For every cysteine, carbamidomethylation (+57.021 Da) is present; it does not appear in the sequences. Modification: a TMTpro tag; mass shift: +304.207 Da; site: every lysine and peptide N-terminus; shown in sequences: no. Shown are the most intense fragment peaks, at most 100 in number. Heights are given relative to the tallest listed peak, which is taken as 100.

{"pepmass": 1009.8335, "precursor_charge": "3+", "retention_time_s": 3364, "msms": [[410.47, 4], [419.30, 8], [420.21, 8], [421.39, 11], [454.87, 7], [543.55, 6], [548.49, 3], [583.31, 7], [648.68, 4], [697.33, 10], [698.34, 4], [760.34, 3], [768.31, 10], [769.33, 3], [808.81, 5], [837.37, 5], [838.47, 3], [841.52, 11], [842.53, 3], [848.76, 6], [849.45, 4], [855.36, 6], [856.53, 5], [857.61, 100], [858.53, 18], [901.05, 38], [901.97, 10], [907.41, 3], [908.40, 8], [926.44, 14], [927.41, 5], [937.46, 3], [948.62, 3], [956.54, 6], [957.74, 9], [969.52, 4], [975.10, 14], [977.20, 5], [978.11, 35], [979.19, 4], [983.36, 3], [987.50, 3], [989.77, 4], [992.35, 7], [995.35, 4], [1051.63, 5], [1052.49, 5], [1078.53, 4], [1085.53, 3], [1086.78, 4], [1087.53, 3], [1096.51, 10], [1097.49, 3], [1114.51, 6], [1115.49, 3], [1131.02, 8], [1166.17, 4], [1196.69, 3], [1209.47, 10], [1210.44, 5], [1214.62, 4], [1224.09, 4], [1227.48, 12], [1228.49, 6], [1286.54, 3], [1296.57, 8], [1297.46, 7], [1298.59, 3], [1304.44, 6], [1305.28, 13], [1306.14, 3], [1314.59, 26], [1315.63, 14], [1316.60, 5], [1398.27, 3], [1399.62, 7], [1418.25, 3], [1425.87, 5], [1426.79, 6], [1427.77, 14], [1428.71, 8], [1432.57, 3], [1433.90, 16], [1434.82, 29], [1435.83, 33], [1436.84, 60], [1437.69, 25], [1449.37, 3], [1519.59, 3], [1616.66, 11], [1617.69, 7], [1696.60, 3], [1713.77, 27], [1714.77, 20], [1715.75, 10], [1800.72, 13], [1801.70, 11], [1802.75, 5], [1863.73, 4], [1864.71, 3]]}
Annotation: 841.52 y4, 421.39 y4++, 956.54 y5 +D, 1085.53 y6 +E, 1214.62 y7 +E, 1432.57 y9 +SM, 1519.59 y10 +S, 760.34 y10++, 1616.66 y11 +P, 808.81 y11++, 1713.77 y12 +P, 857.61 y12++, 1800.72 y13 +S, 901.05 y13++, 957.74 y14++ +I, 1051.63 y16++ +ST, 1131.02 y18++ +SA, 1166.17 y19++ +A, 420.21 b1 +D, 583.31 b2 +Y, 697.33 b3 +N, 768.31 b4 +A, 855.36 b5 +S, 926.44 b6 +A, 1114.51 b8 +ST, 1227.48 b9 +I, 1314.59 b10 +S, 907.41 b15++, 837.37 b5-H2O, 908.40 b6-H2O, 1096.51 b8-H2O, 1209.47 b9-H2O, 1296.57 b10-H2O, 698.34 b3 iso1, 769.33 b4 iso1, 838.47 b5-H2O iso1, 842.53 y4 iso1, 927.41 b6 iso1, 1115.49 b8 iso1, 1228.49 b9 iso1, 1297.46 b10-H2O iso1, 1315.63 b10 iso1, 1617.69 y11 iso1, 1714.77 y12 iso1, 1801.70 y13 iso1
Leading candidate: DYNASASTISPPSSMEEDKFSR (confidence 99%)
PTMs: only the fixed ones
Error: -0.1 ppm
Bond coverage: 16 of 21
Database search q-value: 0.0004
Source protein: Microtubule-associated protein 1B (MAP1B, P46821)
Protein positions: 1199-1220
Protein's organism: Homo sapiens

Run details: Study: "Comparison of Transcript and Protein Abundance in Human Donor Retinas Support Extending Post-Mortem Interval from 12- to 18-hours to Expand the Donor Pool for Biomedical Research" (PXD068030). The biological material was derived from Homo sapiens. Sample conditions: material: retina (macular punch inferior to fovea); mixed in multiplex: post-mortem interval 12 h and 18 h, 7 donors; fraction: high pH fraction 22% acetonitrile. Cleaved with trypsin. Instrument: Orbitrap Eclipse, CID. The fragment scans are low resolution (about ±0.5 m/z).